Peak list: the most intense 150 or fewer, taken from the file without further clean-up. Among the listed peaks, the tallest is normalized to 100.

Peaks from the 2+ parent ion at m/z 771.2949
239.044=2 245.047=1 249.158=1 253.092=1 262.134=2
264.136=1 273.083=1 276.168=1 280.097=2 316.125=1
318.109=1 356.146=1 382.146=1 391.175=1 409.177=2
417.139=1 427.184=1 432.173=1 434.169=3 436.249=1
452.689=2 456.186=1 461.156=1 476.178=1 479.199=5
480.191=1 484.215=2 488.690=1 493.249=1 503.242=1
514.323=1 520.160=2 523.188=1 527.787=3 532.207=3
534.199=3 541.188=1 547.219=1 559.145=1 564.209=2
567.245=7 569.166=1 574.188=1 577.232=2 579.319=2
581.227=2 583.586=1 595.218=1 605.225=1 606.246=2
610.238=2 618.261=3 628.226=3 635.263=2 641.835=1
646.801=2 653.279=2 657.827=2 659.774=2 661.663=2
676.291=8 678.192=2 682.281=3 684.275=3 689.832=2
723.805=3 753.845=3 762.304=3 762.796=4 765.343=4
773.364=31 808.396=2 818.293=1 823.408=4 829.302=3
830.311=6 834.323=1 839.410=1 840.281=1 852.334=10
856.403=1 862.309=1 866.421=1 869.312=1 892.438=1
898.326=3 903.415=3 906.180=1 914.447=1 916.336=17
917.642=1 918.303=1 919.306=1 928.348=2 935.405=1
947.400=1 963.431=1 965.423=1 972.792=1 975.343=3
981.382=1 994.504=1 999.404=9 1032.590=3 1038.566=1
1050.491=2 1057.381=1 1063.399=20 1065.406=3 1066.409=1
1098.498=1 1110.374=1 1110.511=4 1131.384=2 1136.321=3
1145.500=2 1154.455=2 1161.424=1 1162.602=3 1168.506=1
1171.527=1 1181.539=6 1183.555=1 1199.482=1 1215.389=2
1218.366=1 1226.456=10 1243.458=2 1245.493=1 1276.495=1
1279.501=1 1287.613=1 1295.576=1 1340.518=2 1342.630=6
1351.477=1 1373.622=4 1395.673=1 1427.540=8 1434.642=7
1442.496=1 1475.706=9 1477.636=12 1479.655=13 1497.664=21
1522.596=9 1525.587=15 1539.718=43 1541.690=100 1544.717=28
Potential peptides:
1. NSNYFSM[+15.9949]DSM[+15.9949]EGK (confidence 0.99)
PTMs: oxidation on M7 and oxidation on M10
Monoisotopic mass: 1540.5810 Da
Error: -3.7 ppm
Explained intensity: 18%
Bond coverage: 8 of 12
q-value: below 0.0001
Taxon: Homo sapiens
Precursor neutral mass: 1540.575 Da
Residues whose order the peaks leave open: S9-K13
Explained peaks:
b3 316.125
y5-CH4SO 503.242
y9++ 532.207
y5 567.245
y10-NH3++ 605.225
y6 682.281
p-H2O++ 762.304
p-NH3++ 762.796
y7 829.302
y8-CH4SO 852.334
y8-H2O 898.326
y8 916.336
b8 975.343
y9-CH4SO 999.404
y9 1063.399
y10 1226.456
y11 1340.518
y12 1427.540

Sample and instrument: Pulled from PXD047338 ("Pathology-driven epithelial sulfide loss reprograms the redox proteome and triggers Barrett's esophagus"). Species sampled: Homo sapiens. Sample details: material: esophageal biopsy. Protein cleavage by trypsin. Spectra from timsTOF Pro 2.